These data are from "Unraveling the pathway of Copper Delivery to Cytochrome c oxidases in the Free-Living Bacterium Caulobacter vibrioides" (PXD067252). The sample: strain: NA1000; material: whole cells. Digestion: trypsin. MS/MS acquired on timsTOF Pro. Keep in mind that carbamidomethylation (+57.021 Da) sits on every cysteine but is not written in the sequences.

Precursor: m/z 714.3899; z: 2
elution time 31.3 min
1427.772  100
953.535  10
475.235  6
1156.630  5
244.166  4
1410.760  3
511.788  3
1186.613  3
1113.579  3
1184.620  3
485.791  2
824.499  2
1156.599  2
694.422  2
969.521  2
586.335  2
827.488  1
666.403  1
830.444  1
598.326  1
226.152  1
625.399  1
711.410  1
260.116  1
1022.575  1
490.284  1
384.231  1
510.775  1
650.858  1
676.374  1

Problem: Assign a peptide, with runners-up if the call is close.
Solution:
1. AGEAIRIIECAPK - 99%

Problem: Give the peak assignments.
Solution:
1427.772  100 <prec>
953.535  10 <b9>
475.235  6 <y4>
1156.630  5 <unknown>
244.166  4 <y2>
1410.760  3 <unknown>
511.788  3 <unknown>
1186.613  3 <unknown>
1113.579  3 <b10>
1184.620  3 <b11>
485.791  2 <unknown>
824.499  2 <b8>
1156.599  2 <unknown>
694.422  2 <unknown>
969.521  2 <y8-NH3>
586.335  2 <unknown>
827.488  1 <unknown>
666.403  1 <unknown>
830.444  1 <y7>
598.326  1 <b6>
226.152  1 <unknown>
625.399  1 <unknown>
711.410  1 <b7>
260.116  1 <unknown>
1022.575  1 <unknown>
490.284  1 <unknown>
384.231  1 <unknown>
510.775  1 <unknown>
650.858  1 <unknown>
676.374  1 <unknown>